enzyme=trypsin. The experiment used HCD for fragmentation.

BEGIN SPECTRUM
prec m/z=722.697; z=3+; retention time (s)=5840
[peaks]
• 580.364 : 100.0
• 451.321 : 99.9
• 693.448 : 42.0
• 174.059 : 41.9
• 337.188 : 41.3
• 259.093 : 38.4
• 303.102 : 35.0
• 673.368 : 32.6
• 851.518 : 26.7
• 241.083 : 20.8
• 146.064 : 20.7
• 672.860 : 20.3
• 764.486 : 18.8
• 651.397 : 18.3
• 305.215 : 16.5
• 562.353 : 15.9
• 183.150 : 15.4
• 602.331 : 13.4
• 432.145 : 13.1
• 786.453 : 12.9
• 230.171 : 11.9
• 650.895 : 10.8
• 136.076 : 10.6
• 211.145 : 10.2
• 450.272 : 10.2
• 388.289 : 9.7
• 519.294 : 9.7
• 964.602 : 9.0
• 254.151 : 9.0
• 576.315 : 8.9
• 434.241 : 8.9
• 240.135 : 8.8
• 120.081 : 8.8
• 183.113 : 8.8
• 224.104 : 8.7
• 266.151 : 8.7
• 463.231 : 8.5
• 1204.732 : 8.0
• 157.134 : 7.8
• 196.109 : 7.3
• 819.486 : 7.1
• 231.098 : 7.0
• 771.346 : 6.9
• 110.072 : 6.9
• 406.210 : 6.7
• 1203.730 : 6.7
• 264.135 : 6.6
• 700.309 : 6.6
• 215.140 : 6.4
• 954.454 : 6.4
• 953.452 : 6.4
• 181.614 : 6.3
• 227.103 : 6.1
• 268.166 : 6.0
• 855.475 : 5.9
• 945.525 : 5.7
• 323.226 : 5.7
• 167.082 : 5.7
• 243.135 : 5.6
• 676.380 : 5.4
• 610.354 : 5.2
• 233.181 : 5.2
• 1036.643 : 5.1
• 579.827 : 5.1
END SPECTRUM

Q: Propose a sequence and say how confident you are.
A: (+42.01)-MEEPLGS(+79.97)PPAALSALEK(+304.21) (firm)

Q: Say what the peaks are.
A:
a1 146.064
b1 174.059
int PL-28 183.150
int PL 211.145
int LE-28 215.140
int EP 227.103
int EE-28 231.098
int PAA 240.135
int EE-18 241.083
int LE 243.135
int EE 259.093
int PPA 266.151
int PLG 268.166
b2 303.102
whole tag 305.215
int PPAA 337.188
b3 432.145
int PPAAL 450.272
y1 451.321
y2-18 562.353
y2 580.364
y10^2 650.895
y3 693.448
y4 764.486
y5 851.518
y6 964.602
y9 1203.730
y9 13C 1204.732

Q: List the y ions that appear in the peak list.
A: y1, y2, y3, y4, y5, y6, y9 and y10.

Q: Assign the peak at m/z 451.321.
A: The ion y1 gives the peak at m/z 451.321; it corresponds to the last residue (K), charge 1+.